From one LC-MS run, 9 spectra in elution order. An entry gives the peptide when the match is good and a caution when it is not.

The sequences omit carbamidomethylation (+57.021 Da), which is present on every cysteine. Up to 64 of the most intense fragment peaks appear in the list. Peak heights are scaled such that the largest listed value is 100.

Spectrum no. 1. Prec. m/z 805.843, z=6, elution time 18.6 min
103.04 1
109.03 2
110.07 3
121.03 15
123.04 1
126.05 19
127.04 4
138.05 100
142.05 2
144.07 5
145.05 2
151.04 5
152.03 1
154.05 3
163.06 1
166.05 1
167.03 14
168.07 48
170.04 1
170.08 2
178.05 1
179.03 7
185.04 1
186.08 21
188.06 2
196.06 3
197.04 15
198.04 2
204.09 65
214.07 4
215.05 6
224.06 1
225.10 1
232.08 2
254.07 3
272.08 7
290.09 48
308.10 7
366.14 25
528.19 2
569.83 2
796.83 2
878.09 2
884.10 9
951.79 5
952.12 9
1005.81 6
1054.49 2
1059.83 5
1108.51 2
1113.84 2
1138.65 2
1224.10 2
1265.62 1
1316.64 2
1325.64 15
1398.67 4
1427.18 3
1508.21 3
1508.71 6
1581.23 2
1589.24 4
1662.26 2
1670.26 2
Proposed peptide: none found
Measured neutral mass: 4829.014 Da

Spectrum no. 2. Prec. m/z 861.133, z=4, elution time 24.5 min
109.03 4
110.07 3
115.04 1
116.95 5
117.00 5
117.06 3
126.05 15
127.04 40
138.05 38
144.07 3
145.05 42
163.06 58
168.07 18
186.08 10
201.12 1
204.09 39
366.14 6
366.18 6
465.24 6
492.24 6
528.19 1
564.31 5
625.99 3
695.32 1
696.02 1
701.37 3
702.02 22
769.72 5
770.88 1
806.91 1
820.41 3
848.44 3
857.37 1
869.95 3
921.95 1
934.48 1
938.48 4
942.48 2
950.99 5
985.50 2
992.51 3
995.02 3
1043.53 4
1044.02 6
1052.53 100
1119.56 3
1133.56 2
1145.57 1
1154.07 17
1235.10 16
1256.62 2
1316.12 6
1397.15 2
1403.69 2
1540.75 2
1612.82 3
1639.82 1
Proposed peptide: DIHVVHFHGQTLLDN[Glycan:HexNAc2Hex7]R
Estimated probability: 0.90
Runners-up: none found
Formula: C142H225N29O69 | From protein: Coagulation factor V (F5, O88783) | Protein positions: 1797-1812 | Species: Mus musculus | Measured neutral mass: 3440.503 Da
Peak annotations: [(110.07, "immonium H"), (138.05, "ox HexNAc fragment"), (144.07, "ox HexNAc fragment"), (168.07, "ox HexNAc-2H2O"), (186.08, "ox HexNAc-H2O"), (201.12, "a2"), (204.09, "ox HexNAc"), (366.14, "ox HexHexNAc"), (366.18, "b3"), (465.24, "b4"), (528.19, "ox Hex2HexNAc"), (564.31, "b5"), (701.37, "b6"), (702.02, "Y1+++"), (769.72, "Y2+++"), (806.91, "b14++"), (848.44, "b7"), (950.99, "Y0++"), (985.50, "b8"), (1052.53, "Y1++"), (1154.07, "Y2++"), (1235.10, "Y3++"), (1316.12, "Y4++"), (1397.15, "Y5++"), (1612.82, "b14")]

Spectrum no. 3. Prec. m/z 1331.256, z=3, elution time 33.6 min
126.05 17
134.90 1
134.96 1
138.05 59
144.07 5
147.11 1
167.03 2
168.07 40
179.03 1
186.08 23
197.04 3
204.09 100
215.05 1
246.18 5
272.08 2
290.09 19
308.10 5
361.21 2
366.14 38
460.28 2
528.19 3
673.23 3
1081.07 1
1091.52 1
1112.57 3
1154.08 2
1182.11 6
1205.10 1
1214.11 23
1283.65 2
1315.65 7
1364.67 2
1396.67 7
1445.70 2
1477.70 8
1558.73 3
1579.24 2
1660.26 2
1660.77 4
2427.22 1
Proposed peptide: IN[Glycan:HexNAc4Hex4NeuGc1]VSYTGERPSSNM[Oxidation]VIVDVK
Estimated probability: 0.90
Runners-up: none found
Formula: C162H267N31O82S | From protein: Pregnancy zone protein (Pzp, Q61838) | Protein positions: 1384-1403 | Species: Mus musculus | Measured neutral mass: 3990.746 Da
Peak annotations: [(138.05, "ox HexNAc fragment"), (144.07, "ox HexNAc fragment"), (147.11, "y1"), (168.07, "ox HexNAc-2H2O"), (186.08, "ox HexNAc-H2O"), (204.09, "ox HexNAc"), (246.18, "y2"), (290.09, "ox NeuGc-H2O"), (308.10, "ox NeuGc"), (361.21, "y3"), (366.14, "ox HexHexNAc"), (460.28, "y4"), (528.19, "ox Hex2HexNAc"), (1112.57, "Y0++"), (1214.11, "Y1++"), (1315.65, "Y2++"), (1396.67, "Y3++"), (1477.70, "Y4++"), (1558.73, "Y5++"), (2427.22, "Y1")]

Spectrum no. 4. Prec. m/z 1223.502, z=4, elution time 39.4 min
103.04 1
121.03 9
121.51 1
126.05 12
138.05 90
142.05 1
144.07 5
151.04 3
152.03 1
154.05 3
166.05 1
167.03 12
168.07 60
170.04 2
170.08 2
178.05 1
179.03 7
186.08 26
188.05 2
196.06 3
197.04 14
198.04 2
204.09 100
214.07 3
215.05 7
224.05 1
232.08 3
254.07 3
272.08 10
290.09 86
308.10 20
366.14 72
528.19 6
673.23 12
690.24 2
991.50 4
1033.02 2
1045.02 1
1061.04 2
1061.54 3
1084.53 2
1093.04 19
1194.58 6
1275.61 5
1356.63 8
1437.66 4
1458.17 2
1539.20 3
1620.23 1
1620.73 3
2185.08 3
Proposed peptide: unassigned
Measured neutral mass: 4889.979 Da

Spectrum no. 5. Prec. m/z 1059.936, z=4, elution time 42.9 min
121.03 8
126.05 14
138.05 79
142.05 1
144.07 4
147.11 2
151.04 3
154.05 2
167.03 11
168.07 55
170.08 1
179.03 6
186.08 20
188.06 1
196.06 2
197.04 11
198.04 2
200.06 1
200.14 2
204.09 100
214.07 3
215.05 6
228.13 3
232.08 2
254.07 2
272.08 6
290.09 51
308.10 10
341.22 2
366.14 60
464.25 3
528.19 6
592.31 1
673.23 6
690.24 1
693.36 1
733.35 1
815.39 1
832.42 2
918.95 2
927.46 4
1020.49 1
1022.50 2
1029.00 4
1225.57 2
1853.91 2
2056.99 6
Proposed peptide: NLINDYVSNQTQGM[Oxidation]IK carrying about 2383 Da of N-glycan of unsettled composition
Estimated probability: 0.90
Runners-up: none found
Measured neutral mass: 4235.715 Da
Peak annotations: [(138.05, "ox HexNAc fragment"), (144.07, "ox HexNAc fragment"), (147.11, "y1"), (168.07, "ox HexNAc-2H2O"), (186.08, "ox HexNAc-H2O"), (200.14, "a2"), (204.09, "ox HexNAc"), (228.13, "b2"), (290.09, "ox NeuGc-H2O"), (308.10, "ox NeuGc"), (341.22, "b3"), (366.14, "ox HexHexNAc"), (464.25, "y4"), (528.19, "ox Hex2HexNAc"), (592.31, "y5"), (693.36, "y6"), (733.35, "b6"), (815.39, "b7-NH3"), (832.42, "b7"), (927.46, "Y0++"), (1022.50, "y9"), (1029.00, "Y1++"), (1853.91, "Y0"), (2056.99, "Y1")]

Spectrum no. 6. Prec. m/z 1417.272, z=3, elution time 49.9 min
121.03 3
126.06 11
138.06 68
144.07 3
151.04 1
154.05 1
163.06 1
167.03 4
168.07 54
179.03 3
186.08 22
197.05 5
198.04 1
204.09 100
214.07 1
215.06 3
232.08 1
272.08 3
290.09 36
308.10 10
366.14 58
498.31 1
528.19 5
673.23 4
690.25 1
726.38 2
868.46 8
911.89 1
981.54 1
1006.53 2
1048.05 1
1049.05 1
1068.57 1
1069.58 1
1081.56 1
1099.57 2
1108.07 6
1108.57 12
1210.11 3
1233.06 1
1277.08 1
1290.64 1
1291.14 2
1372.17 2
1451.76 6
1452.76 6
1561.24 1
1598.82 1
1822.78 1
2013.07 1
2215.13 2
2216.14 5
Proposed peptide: VN[Glycan:HexNAc4Hex5NeuGc2]LSFPSAQSLPASDTHLK with an M+1 precursor
Estimated probability: 0.90
Runners-up: none found
Formula: C173H278N30O92 | From protein: Pregnancy zone protein (Pzp, Q61838) | Protein positions: 567-585 | Species: Mus musculus | Measured neutral mass: 4248.794 Da (M+1 peak)
Peak annotations: [(138.06, "ox HexNAc fragment"), (144.07, "ox HexNAc fragment"), (168.07, "ox HexNAc-2H2O"), (186.08, "ox HexNAc-H2O"), (204.09, "ox HexNAc"), (290.09, "ox NeuGc-H2O"), (308.10, "ox NeuGc"), (366.14, "ox HexHexNAc"), (498.31, "y4"), (528.19, "ox Hex2HexNAc"), (726.38, "y14++"), (868.46, "y8"), (981.54, "y9"), (1006.53, "Y0++"), (1068.57, "y10"), (1069.58, "y10 isotope"), (1108.07, "Y1++"), (1108.57, "Y1++ isotope"), (1290.64, "Y3++"), (1291.14, "Y3++ isotope"), (1451.76, "y14"), (1452.76, "y14 isotope"), (1598.82, "y15"), (2215.13, "Y1"), (2216.14, "Y1 isotope")]

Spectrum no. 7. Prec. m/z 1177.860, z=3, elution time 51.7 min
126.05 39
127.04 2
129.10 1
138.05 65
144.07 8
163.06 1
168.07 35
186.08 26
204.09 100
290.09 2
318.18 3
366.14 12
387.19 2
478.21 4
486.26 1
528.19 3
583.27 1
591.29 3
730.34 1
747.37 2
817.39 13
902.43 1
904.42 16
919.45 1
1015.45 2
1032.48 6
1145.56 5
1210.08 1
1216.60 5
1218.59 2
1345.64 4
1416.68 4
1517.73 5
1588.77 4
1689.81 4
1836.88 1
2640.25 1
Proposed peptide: unknown
Measured neutral mass: 3530.558 Da

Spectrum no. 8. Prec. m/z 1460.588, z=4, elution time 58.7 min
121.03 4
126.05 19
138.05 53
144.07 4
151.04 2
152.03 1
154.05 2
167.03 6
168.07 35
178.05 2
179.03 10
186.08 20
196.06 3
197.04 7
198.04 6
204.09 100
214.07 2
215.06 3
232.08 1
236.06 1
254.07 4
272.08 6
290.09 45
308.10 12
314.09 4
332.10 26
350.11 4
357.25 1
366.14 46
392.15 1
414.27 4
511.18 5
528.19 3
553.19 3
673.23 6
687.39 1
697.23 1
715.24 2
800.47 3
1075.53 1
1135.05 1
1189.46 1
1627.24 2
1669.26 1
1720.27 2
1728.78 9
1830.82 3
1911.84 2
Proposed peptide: FDEFFSQGCAPGYEKNSTLCDLCIGPLK carrying about 2586 Da of N-glycan of unsettled composition
Estimated probability: 0.90
Runners-up: none found
Measured neutral mass: 5838.323 Da
Peak annotations: [(138.05, "ox HexNAc fragment"), (144.07, "ox HexNAc fragment"), (168.07, "ox HexNAc-2H2O"), (186.08, "ox HexNAc-H2O"), (204.09, "ox HexNAc"), (290.09, "ox NeuGc-H2O"), (308.10, "ox NeuGc"), (357.25, "y3"), (366.14, "ox HexHexNAc"), (392.15, "b3"), (414.27, "y4"), (528.19, "ox Hex2HexNAc"), (687.39, "y6"), (800.47, "y7"), (1075.53, "y9"), (1189.46, "b10"), (1627.24, "Y0++"), (1728.78, "Y1++")]

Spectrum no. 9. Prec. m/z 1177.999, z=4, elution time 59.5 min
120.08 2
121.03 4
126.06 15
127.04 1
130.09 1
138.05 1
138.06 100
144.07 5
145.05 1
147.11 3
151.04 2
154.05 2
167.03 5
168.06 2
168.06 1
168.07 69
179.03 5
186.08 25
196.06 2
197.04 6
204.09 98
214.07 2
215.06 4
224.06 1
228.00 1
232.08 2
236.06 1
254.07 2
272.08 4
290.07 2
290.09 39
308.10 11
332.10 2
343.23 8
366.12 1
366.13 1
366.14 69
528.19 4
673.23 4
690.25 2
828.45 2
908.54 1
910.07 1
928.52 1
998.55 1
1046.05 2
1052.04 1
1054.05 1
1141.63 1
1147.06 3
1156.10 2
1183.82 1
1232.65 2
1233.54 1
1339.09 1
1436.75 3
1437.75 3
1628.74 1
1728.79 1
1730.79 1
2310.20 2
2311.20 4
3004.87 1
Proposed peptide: LTN[Glycan:HexNAc5Hex6NeuGc2]QTLGFSFAVEQDIPVK
Estimated probability: 0.90
Runners-up: none found
Formula: C194H310N30O103 | From protein: Pregnancy zone protein (Pzp, Q61838) | Protein positions: 1441-1459 | Species: Mus musculus | Measured neutral mass: 4707.967 Da
Peak annotations: [(120.08, "immonium F"), (130.09, "y1-NH3"), (138.06, "ox HexNAc fragment"), (144.07, "ox HexNAc fragment"), (147.11, "y1"), (168.07, "ox HexNAc-2H2O"), (186.08, "ox HexNAc-H2O"), (204.09, "ox HexNAc"), (290.09, "ox NeuGc-H2O"), (308.10, "ox NeuGc"), (343.23, "y3"), (366.14, "ox HexHexNAc"), (528.19, "ox Hex2HexNAc"), (828.45, "y7"), (998.55, "y9"), (1054.05, "Y0++"), (1232.65, "y11"), (1436.75, "y13"), (1437.75, "y13 isotope"), (2310.20, "Y1"), (2311.20, "Y1 isotope")]

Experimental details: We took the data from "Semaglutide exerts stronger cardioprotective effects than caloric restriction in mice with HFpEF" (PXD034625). Species of origin: Mus musculus. Aged female mice were fed a high-fat diet with angiotensin II infusion to model HFpEF, then treated with semaglutide, vehicle or pair feeding, and compared with chow controls. Left ventricle and plasma proteomes were measured. The digestion used trypsin. Fragmentation by HCD.